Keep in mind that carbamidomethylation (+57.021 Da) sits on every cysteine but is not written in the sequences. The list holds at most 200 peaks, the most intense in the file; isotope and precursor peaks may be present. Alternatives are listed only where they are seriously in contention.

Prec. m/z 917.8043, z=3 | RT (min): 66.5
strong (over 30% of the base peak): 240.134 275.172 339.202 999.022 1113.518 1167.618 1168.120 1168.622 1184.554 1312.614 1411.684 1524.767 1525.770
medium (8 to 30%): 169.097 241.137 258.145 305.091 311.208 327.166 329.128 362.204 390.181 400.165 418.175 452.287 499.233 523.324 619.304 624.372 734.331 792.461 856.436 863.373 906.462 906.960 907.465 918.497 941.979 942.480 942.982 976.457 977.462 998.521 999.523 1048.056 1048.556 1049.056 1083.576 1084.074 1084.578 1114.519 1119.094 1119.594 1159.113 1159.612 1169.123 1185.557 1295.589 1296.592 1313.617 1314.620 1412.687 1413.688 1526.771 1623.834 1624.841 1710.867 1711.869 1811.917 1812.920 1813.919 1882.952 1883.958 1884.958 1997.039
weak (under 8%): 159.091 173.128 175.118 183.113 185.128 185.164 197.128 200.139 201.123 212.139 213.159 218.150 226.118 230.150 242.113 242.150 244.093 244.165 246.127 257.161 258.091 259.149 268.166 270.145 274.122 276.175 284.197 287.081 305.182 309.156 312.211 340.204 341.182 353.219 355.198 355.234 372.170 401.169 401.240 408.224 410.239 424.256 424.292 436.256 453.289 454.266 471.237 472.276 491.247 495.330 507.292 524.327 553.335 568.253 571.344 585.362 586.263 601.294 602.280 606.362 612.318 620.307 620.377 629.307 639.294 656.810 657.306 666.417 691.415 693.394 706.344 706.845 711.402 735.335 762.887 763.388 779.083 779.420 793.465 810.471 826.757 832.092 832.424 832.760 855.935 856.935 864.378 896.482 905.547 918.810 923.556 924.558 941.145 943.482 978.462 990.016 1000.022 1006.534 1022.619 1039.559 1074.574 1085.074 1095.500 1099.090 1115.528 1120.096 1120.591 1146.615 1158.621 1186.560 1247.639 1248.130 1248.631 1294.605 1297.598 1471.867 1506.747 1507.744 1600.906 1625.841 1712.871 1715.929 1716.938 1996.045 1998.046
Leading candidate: GSLCPAAVLATSVLVQAHLEDQEGSAK, 99%
Precursor error: +0.1 ppm; Explained intensity: 81%; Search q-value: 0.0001; Protein's organism: Drosophila melanogaster; Precursor neutral mass: 2750.391 Da; Stretches of unproven order: G1-L3, A26-K27
Identified fragments: 169.097 (int(PA)) | 185.128 (int(LA)) | 185.164 (int(VL-28)) | 200.139 (y(2)-18) | 201.123 (y(2)-17) | 213.159 (int(VL)) | 218.150 (y(2)) | 230.150 (a(3)) | 240.134 (b(3)-18) | 241.137 (b(3)-18 13C) | 242.150 (int(AAV)) | 244.093 (int(DQ)) | 246.127 (y(5)^2+) | 258.091 (int(CP)) | 258.145 (b(3)) | 259.149 (b(3) 13C) | 274.122 (int(LC)) | 284.197 (int(AVL)) | 305.182 (y(3)) | 329.128 (int(CPA)) | 339.202 (int(PAAV)) | 340.204 (int(PAAV) 13C) | 355.234 (int(AAVL)) | 362.204 (y(4)) | 390.181 (a(4)) | 400.165 (b(4)-18) | 401.169 (b(4)-18 13C) | 401.240 (int(TSVL)) | 418.175 (b(4)) | 452.287 (int(PAAVL)) | 453.289 (int(PAAVL) 13C) | 491.247 (y(5)) | 523.324 (int(PAAVLA)) | 524.327 (int(PAAVLA) 13C) | 568.253 (b(6)-18) | 586.263 (b(6)) | 601.294 (y(6)-18) | 602.280 (y(6)-17) | 619.304 (y(6)) | 620.307 (y(6) 13C) | 629.307 (a(7)) | 639.294 (b(7)-18) | 656.810 (y(12)^2+) | 657.306 (b(7)) | 706.344 (y(13)^2+) | 706.845 (y(13)^2+ 13C) | 734.331 (y(7)) | 735.335 (y(7) 13C) | 762.887 (y(14)^2+) | 763.388 (y(14)^2+ 13C) | 832.092 (y(24)^3+) | 832.424 (y(24)^3+ 13C) | 832.760 (y(24)^3+ 13C2) | 855.935 (y(16)^2+) | 856.436 (y(16)^2+ 13C) | 856.935 (y(16)^2+ 13C2) | 863.373 (y(8)) | 864.378 (y(8) 13C) | 906.462 (y(17)^2+) | 906.960 (y(17)^2+ 13C) | 907.465 (y(17)^2+ 13C2) | 941.979 (y(18)^2+) | 942.480 (y(18)^2+ 13C) | 942.982 (y(18)^2+ 13C2) | 943.482 (y(18)^2+ 13C3) | 976.457 (y(9)) | 977.462 (y(9) 13C) | 978.462 (y(9) 13C2) | 990.016 (y(19)-17^2+) | 998.521 (y(19)^2+) | 999.022 (y(19)^2+ 13C) | 999.523 (y(19)^2+ 13C2) | 1000.022 (y(19)^2+ 13C3) | 1048.056 (y(20)^2+) | 1048.556 (y(20)^2+ 13C) | 1049.056 (y(20)^2+ 13C2) | 1074.574 (y(21)-18^2+) | 1083.576 (y(21)^2+) | 1084.074 (y(21)^2+ 13C) | 1084.578 (y(21)^2+ 13C2) | 1085.074 (y(21)^2+ 13C3) | 1095.500 (y(10)-18) | 1113.518 (y(10)) | 1114.519 (y(10) 13C) | 1115.528 (y(10) 13C2) | 1119.094 (y(22)^2+) | 1119.594 (y(22)^2+ 13C) | 1120.096 (y(22)^2+ 13C2) | 1120.591 (y(22)^2+ 13C3) | 1158.621 (y(23)-18^2+) | 1159.113 (y(23)-17^2+) | 1159.612 (y(23)-17^2+ 13C) | 1167.618 (y(23)^2+) | 1168.120 (y(23)^2+ 13C) | 1168.622 (y(23)^2+ 13C2) | 1169.123 (y(23)^2+ 13C3) | 1184.554 (y(11)) | 1185.557 (y(11) 13C) | 1186.560 (y(11) 13C2) | 1247.639 (y(24)^2+) | 1248.130 (y(24)^2+ 13C) | 1248.631 (y(24)^2+ 13C2) | 1294.605 (y(12)-18) | 1295.589 (y(12)-17) | 1296.592 (y(12)-17 13C) | 1297.598 (y(12)-17 13C2) | 1312.614 (y(12)) | 1313.617 (y(12) 13C) | 1314.620 (y(12) 13C2) | 1411.684 (y(13)) | 1412.687 (y(13) 13C) | 1413.688 (y(13) 13C2) | 1506.747 (y(14)-18) | 1507.744 (y(14)-17) | 1524.767 (y(14)) | 1525.770 (y(14) 13C) | 1526.771 (y(14) 13C2) | 1623.834 (y(15)) | 1624.841 (y(15) 13C) | 1625.841 (y(15) 13C2) | 1710.867 (y(16)) | 1711.869 (y(16) 13C) | 1712.871 (y(16) 13C2) | 1811.917 (y(17)) | 1812.920 (y(17) 13C) | 1813.919 (y(17) 13C2) | 1882.952 (y(18)) | 1883.958 (y(18) 13C) | 1884.958 (y(18) 13C2) | 1996.045 (y(19)) | 1997.039 (y(19) 13C) | 1998.046 (y(19) 13C2)

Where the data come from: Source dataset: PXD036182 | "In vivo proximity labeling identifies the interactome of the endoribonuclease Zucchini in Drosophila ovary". Organism of origin: Drosophila melanogaster. Sample details: material: ovary; genotype: transgenic Zucchini-TurboID; treatment: bait: Zucchini-TurboID; extract: streptavidin-enriched biotinylated peptides. The enzyme used for digestion was trypsin. Acquisition: HCD on Orbitrap Eclipse.